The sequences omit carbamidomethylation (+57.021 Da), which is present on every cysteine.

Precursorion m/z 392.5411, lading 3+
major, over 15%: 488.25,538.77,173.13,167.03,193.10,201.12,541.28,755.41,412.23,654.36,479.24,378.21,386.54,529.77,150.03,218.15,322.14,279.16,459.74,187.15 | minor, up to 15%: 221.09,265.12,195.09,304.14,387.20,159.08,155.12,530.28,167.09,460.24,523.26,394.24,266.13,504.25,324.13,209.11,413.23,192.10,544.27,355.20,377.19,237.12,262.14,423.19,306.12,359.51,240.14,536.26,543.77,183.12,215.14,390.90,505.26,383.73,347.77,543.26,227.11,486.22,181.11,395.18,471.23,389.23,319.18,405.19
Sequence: VTGYTLEGHAK (99%)
Modified residues: none | Elemental formula: C52H82N14O17 | Precursor mass error: +2.7 ppm | Intensity explained: 73% | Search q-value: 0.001 | Protein match: L-fucose isomerase (fucI, B2UN39) | Species: Akkermansia muciniphila | Precursor neutral mass: 1174.601 Da
Assignments:
y2 218.15
y3 355.20
y4 412.23
y5 541.28
y6 654.36
y7 755.41
y7^2+ 378.21
y8^2+ 459.74
y9^2+ 488.25
y10^2+ 538.77
b2 201.12
y5-H2O 523.26
y5-H2O^2+ 262.14
y9-H2O^2+ 479.24
y10-H2O^2+ 529.77
b2-H2O 183.12
b3-H2O 240.14
b5-H2O 504.25
a2 173.13
prec-H2O^3+ 386.54
int TG 159.08
int TL-CO 187.15
int GY-CO 193.10
int GH 195.09
int HA 209.11
int TL 215.14
int GY 221.09
int YT 265.12
int GHA 266.13
int TGY 322.14
int EGH 324.13
int TGYT 423.19

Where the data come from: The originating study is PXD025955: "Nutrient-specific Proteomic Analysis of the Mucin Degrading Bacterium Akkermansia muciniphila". The specimen is from Akkermansia muciniphila ATCC BAA-835. Experimental condition: strain: ATCC BAA-835; material: whole cells. The peptides come from proteins digested with trypsin.